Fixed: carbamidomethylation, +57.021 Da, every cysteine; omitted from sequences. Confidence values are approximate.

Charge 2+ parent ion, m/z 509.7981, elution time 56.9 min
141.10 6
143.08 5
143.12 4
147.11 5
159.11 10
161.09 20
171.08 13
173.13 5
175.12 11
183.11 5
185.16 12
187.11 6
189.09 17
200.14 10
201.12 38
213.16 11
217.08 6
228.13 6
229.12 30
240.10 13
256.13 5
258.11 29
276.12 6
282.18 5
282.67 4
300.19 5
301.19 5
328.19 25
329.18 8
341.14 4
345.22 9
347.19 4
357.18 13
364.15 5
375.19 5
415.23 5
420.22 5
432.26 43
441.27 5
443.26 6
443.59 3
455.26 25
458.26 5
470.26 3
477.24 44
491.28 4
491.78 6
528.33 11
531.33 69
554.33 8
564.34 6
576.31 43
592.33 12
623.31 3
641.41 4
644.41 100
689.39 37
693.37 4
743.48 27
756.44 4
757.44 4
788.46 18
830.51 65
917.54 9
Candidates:
* TSSVLVSGLR - 0.99
PTMs: none | Chemical formula: C43H79N13O15 | Calculated monoisotopic mass: 1017.5819 Da | Mass error: -0.2 ppm | Share of listed intensity explained: 52% | Protein: Ubiquitin-like modifier-activating enzyme 1 (UBA1, P22314) | Organism: Homo sapiens
Fragment assignments:
internal-SV-CO 159.11
a2 161.09
b2-H2O 171.08
y1 175.12
internal-VL-CO 185.16
internal-SV 187.11
b2 189.09
internal-VL 213.16
b3-H2O 258.11
b3 276.12
internal-SVL-H2O 282.18
internal-SVL 300.19
y3 345.22
a4 347.19
b4-H2O 357.18
b4 375.19
y4-NH3 415.23
y4 432.26
b5-H2O 470.26
y5 531.33
y6 644.41
y7 743.48
y8 830.51
y9 917.54

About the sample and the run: The sample comes from Homo sapiens. Sample details: strain: NB4; material: cells; medium: RPMI-1640; method: label-free nanoLC-MS/MS, Q Exactive, Top10 HCD. Frag. method: HCD.